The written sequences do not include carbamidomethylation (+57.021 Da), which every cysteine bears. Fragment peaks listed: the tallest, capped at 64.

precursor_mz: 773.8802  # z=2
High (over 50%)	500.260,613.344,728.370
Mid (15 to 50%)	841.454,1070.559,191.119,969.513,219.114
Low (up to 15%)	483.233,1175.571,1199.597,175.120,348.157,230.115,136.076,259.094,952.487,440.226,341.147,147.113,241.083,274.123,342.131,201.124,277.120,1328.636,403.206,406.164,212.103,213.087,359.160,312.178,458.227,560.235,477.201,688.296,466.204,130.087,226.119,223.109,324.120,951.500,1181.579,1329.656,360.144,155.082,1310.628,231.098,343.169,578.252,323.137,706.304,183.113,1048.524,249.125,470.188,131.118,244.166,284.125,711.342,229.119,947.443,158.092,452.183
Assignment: AFEETQIDIPGGGGR, 0.99
PTMs: none | Calculated monoisotopic mass: 1545.7423 Da | Error: +2.3 ppm | Share of listed intensity explained: 84% | Bonds covered: 10 of 14 | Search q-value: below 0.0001 | Organism: Zalophus californianus | Precursor neutral mass: 1545.746 Da
Assignments: 175.12 is y(1) | 403.21 is y(5) | 500.26 is y(6) | 613.34 is y(7) | 728.37 is y(8) | 841.45 is y(9) | 969.51 is y(10) | 1070.56 is y(11) | 1199.60 is y(12) | 1328.64 is y(13) | 219.11 is b(2) | 348.16 is b(3) | 477.20 is b(4) | 578.25 is b(5) | 706.30 is b(6) | 158.09 is y(1)-NH3 | 483.23 is y(6)-NH3 | 711.34 is y(8)-NH3 | 951.50 is y(10)-H2O | 952.49 is y(10)-NH3 | 1310.63 is y(13)-H2O | 560.24 is b(5)-H2O | 688.30 is b(6)-H2O | 191.12 is a(2) | 155.08 is int PG | 201.12 is int ID-CO | 212.10 is int PGG | 213.09 is int ET-H2O | 229.12 is int ID | 230.12 is int TQ | 231.10 is int ET | 241.08 is int EE-H2O | 249.13 is int FE-CO | 259.09 is int EE | 277.12 is int FE | 341.15 is int ETQ-H2O | 342.13 is int EET-H2O | 359.16 is int ETQ | 360.14 is int EET | 406.16 is int FEE | 458.23 is int TQID

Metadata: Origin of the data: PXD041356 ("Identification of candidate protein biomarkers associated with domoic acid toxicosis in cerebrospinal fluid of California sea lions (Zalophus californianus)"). The sample under study is from Zalophus californianus. The sample: material: cerebrospinal fluid; setting: stranded animals in rehabilitation, collected post-mortem. The sample was digested using trypsin. Acquisition was done on Orbitrap Fusion Lumos.